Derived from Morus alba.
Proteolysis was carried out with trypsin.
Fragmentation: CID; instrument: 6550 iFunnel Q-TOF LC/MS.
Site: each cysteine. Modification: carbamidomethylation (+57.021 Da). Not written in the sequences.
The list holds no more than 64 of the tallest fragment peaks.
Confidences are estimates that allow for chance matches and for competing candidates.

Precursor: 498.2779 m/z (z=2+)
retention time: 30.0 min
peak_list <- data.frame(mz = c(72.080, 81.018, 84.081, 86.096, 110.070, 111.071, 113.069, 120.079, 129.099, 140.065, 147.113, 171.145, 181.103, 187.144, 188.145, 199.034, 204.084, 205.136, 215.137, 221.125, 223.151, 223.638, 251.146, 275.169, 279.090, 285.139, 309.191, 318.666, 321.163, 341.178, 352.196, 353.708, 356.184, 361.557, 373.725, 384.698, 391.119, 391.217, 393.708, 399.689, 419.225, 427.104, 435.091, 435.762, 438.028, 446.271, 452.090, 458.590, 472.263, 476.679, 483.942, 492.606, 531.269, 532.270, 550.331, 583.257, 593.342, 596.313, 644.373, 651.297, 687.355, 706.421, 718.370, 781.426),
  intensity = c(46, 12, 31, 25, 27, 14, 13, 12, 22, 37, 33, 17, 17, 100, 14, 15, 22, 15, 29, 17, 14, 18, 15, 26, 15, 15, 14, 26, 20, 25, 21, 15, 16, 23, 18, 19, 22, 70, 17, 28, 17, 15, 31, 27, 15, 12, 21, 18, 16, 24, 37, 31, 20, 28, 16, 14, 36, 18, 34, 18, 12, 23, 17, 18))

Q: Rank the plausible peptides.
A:
* TIHIPTGEK | 0.85

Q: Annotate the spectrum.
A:
| m/z | ion |
|---|---|
| 147.113 | y1 |
| 531.269 | y5 |
| 644.373 | y6 |
| 781.426 | y7 |
| 391.217 | y7^2+ |
| 215.137 | b2 |
| 352.196 | b3 |
| 187.144 | a2 |
| 84.081 | imm K-NH3 |
| 86.096 | imm L/I |
| 110.070 | imm H |